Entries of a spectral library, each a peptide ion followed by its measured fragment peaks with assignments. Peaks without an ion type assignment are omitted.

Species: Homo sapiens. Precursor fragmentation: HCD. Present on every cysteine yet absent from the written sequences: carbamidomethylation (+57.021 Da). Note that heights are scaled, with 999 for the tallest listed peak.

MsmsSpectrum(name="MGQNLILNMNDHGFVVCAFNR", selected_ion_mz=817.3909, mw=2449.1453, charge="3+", MZ=[101.071,104.053,110.072,120.081,175.119,186.088,200.140,228.135,317.128,341.219,414.144,544.257,603.796,667.298,766.367,840.873,841.374,865.436,888.900,897.415,897.916,953.955,954.458,1012.504,1069.525,1206.583], int=[350,324,274,243,556,201,188,319,274,274,238,241,205,478,416,310,505,335,226,790,986,466,867,284,999,391], label=["immonium Q","immonium M","immonium H","immonium F","y1","int(GQ)","int(NL-CO)","int(NL)","b3","int(NLI)","b4-NH3","b5","y10++","y5","y6","y14++","y14++ iso1","y7","y15-NH3++","y15++","y15++ iso1","y16++","y16++ iso1","y8","y9","y10"])
Chance of being right: 99%